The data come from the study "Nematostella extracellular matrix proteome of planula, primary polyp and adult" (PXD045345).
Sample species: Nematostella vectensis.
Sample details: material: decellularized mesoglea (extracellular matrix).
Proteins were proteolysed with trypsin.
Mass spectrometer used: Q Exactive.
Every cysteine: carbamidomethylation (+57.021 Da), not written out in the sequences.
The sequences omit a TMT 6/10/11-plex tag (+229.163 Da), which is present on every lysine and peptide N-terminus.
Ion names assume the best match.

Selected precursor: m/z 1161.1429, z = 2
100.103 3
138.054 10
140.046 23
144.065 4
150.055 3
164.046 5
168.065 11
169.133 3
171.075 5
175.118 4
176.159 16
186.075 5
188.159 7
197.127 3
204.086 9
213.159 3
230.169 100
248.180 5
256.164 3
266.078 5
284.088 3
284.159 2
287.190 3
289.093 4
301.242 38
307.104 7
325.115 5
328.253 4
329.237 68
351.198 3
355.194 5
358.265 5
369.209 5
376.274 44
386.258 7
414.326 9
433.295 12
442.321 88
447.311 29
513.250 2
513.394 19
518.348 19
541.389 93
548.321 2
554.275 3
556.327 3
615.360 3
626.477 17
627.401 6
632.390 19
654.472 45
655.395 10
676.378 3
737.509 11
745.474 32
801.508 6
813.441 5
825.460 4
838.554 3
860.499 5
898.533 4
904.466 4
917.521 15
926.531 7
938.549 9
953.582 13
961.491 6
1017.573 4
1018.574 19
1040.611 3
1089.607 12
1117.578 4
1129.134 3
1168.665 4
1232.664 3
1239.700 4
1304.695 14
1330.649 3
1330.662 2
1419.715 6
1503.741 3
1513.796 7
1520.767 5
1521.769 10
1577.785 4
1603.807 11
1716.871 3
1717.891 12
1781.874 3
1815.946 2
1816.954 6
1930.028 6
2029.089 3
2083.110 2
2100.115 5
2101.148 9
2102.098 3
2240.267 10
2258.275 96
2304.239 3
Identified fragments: internal-LV = 213.16, intact tag = 230.17, a1 = 301.24, b1 = 329.24, y1-H2O = 358.27, y1 = 376.27, a2 = 414.33, b2 = 442.32, y2 = 447.31, a3 = 513.39, y3 = 518.35, b3 = 541.39, y4-NH3 = 615.36, a4 = 626.48, y4 = 632.39, b4 = 654.47, b5-CH4SO = 737.51, y5 = 745.47, b5 = 801.51, b6-CH4SO = 838.55, y6 = 860.50, y7 = 917.52, b7-CH4SO = 953.58, b7 = 1017.57, y8 = 1018.57, b8-CH4SO = 1040.61, y9 = 1089.61, precursor-CH4SO++ = 1129.13, b9-CH4SO = 1168.67, b9 = 1232.66, y11 = 1304.70, y12 = 1419.72, y13-NH3 = 1503.74, y13 = 1520.77, y14-CH4SO = 1603.81, y16-CH4SO = 1815.95
Interpretation: VLVIM(ox)TDSQATGDLNAAK
Estimated confidence: 99%
Alternatives: -
Elemental formula: C94[13C]8H175N23[15N]2O33S | Calculated monoisotopic mass: 2320.2714 Da | Matched intensity: 63% | Backbone bonds with an ion: 16 of 17 | Protein: VWFA domain-containing protein (NEMVEDRAFT_v1g207953, A7S7E3) | Protein's organism: Nematostella vectensis | Order taken from the database: S8-Q9